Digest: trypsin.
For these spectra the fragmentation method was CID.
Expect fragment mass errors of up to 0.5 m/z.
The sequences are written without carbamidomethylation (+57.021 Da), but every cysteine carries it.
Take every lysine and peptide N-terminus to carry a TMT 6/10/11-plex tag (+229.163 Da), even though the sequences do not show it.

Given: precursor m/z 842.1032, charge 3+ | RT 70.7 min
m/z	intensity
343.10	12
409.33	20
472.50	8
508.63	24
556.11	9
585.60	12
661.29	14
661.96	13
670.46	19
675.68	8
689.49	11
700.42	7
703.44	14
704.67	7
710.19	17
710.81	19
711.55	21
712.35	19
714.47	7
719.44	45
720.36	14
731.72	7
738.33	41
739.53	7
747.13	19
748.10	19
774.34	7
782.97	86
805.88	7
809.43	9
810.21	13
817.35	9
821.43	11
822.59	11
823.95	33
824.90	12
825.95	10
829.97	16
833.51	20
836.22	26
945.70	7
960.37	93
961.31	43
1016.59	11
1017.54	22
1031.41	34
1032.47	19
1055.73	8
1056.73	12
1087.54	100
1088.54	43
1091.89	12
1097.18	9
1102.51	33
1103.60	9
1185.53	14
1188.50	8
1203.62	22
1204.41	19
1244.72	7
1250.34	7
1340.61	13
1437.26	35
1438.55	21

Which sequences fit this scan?
TGPAGGFQAAPHTAAPYSQAAPAR
Confidence: almost certain, 99%
Competing matches: none

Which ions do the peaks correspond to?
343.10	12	y3
409.33	20	b7(2+)
472.50	8	none
508.63	24	none
556.11	9	b4
585.60	12	none
661.29	14	b12(2+)
661.96	13	none
670.46	19	b6
675.68	8	none
689.49	11	none
700.42	7	y7
703.44	14	none
704.67	7	none
710.19	17	none
710.81	19	none
711.55	21	none
712.35	19	none
714.47	7	none
719.44	45	y14(2+)
720.36	14	none
731.72	7	none
738.33	41	b14-H2O(2+)
739.53	7	none
747.13	19	none
748.10	19	none
774.34	7	none
782.97	86	b15(2+)
805.88	7	none
809.43	9	none
810.21	13	none
817.35	9	b7
821.43	11	none
822.59	11	none
823.95	33	none
824.90	12	none
825.95	10	none
829.97	16	none
833.51	20	none
836.22	26	precursor-H2O(3+)
945.70	7	none
960.37	93	y9
961.31	43	y9+i
1016.59	11	b9
1017.54	22	none
1031.41	34	y10
1032.47	19	y10+i
1055.73	8	none
1056.73	12	none
1087.54	100	b10
1088.54	43	b10+i
1091.89	12	b21(2+)
1097.18	9	none
1102.51	33	y11
1103.60	9	y11+i
1185.53	14	none
1188.50	8	none
1203.62	22	y12
1204.41	19	none
1244.72	7	none
1250.34	7	none
1340.61	13	y13
1437.26	35	none
1438.55	21	none

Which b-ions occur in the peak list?
b4, b6, b7, b9, b10, b12, b15 and b21.

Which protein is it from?
Rabphilin-3A (Rph3a, P47708, Mus musculus), residues 334 to 357.